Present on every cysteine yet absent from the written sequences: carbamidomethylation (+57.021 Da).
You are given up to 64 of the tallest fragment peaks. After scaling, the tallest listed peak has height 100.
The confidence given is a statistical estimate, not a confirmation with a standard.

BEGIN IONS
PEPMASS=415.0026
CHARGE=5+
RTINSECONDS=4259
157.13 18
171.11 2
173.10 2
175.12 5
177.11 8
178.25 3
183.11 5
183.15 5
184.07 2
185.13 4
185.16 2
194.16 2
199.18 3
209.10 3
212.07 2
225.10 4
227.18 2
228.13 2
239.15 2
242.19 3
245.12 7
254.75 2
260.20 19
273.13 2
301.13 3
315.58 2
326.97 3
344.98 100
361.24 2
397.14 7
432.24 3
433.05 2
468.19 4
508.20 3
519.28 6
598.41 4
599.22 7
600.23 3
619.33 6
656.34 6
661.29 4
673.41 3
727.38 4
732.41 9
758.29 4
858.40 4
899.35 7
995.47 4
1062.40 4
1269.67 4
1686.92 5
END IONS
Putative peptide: ALLNNSHYYHMAHSGDLK (prob. 0.99)
Calculated mass: 2069.9741 Da
Mass error: +1.2 ppm
Explained intensity: 18%
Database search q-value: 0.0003
Protein match: dihydrolipoyl dehydrogenase (g.22764, A0A1B6H2C0)
Location: 103-120
Precursor neutral mass: 2069.977 Da
Labelled peaks:
185.13,b(2)
242.19,y(2)-18
260.20,y(2)
432.24,y(4)
519.28,y(5)
656.34,y(6)
661.29,y(11)^2
727.38,y(7)
858.40,y(8)
995.47,y(9)

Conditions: The enzyme used for digestion was trypsin. Spectra from Orbitrap Fusion Lumos.